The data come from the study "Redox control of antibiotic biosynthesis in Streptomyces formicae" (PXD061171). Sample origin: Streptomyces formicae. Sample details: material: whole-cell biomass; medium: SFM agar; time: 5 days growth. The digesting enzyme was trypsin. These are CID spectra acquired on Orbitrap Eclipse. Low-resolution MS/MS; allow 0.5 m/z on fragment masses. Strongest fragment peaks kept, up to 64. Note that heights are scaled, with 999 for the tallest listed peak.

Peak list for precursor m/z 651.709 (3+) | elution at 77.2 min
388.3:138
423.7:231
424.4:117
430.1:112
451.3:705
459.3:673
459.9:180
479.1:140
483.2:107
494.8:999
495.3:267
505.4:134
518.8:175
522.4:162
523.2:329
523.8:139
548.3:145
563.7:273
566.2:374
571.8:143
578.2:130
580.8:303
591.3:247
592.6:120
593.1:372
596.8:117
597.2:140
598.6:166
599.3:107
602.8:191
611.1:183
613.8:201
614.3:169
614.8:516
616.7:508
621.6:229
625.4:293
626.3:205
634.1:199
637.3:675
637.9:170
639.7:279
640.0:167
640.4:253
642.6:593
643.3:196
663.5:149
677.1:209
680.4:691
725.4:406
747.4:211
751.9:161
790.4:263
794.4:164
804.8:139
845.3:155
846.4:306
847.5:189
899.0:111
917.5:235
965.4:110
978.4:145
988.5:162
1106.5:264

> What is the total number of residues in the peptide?
The peptide has 13 residues.

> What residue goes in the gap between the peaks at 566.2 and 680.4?
The residue mass of asparagine (N) is 114.0, which matches the gap of 114.2.

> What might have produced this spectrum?
[+304.2071]-VTELVAAGDLNDK[+304.2071]
Assignment confidence: almost certain, 99%
Alternative assignments: none close

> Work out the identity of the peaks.
451.3 (y1), 459.3 (b6^2+), 483.2 (y6^2+), 494.8 (b7^2+), 505.4 (b2), 518.8 (y7^2+), 523.2 (b8^2+), 548.3 (y2-18), 566.2 (y2), 580.8 (b9^2+), 637.3 (b10^2+), 680.4 (y3), 747.4 (b4), 751.9 (b12^2+), 846.4 (b5), 847.5 (b5 M+1), 917.5 (b6), 988.5 (b7)

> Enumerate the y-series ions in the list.
y1, y2, y3, y6 and y7.